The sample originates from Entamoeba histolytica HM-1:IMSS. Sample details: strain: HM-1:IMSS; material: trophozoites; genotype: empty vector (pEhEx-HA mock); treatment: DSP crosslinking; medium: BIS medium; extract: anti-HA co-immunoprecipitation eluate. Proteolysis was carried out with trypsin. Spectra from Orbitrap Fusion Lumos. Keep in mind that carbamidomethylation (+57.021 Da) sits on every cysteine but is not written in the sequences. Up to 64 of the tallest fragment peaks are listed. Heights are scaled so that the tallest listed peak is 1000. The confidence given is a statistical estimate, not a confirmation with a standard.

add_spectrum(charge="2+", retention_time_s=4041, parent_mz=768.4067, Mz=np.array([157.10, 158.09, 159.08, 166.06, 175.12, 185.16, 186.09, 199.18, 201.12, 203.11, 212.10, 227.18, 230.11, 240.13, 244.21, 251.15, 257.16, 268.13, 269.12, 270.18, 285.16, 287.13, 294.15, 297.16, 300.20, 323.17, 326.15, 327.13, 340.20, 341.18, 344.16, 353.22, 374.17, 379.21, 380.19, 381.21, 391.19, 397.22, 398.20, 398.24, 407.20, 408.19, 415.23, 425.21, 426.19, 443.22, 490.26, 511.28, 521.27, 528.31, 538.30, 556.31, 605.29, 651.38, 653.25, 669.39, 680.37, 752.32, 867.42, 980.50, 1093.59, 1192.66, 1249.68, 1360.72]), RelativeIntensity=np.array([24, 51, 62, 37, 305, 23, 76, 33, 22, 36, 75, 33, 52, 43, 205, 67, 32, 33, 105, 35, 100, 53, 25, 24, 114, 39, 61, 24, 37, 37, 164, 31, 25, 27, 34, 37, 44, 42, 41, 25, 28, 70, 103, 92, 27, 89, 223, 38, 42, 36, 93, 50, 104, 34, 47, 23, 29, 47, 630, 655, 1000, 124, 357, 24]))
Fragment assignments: y1 +R at 175.12, y3 +TD at 391.19, y4 +V at 490.26, y5 +D at 605.29, y7 +VY at 867.42, y8 +I at 980.50, y9 +L at 1093.59, y10 +V at 1192.66, y11 +G at 1249.68, b2 +GT at 159.08, b3 +Q at 287.13, b4 +G at 344.16, b5 +V at 443.22, b6 +L at 556.31, b7 +I at 669.39, y1-NH3 at 158.09, y3-NH3 at 374.17, y12-NH3 at 1360.72, y12-H2O^2+ at 680.37, b3-H2O at 269.12, b4-H2O at 326.15, b4-NH3 at 327.13, b5-H2O at 425.21, b5-NH3 at 426.19, b6-H2O at 538.30, b7-H2O at 651.38, a5 at 415.23, a6 at 528.31, internal GV at 157.10, internal QG at 186.09, internal LI-CO at 199.18, internal VT at 201.12, internal TQ-H2O at 212.10, internal LI at 227.18, internal TQ at 230.11, internal GVL at 270.18, internal QGV at 285.16, internal QGVL at 398.24
Proposed peptide: GTQGVLIVYDVTDR [confident]
Mods: none
Monoisotopic mass: 1534.7991 Da
Precursor mass error: -0.2 ppm
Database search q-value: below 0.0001
Protein: Rab family GTPase (EHI_143650, A0A8U0WP91)
Organism: Entamoeba histolytica
Residues whose order the peaks leave open: G1-T2, V8-Y9, T12-D13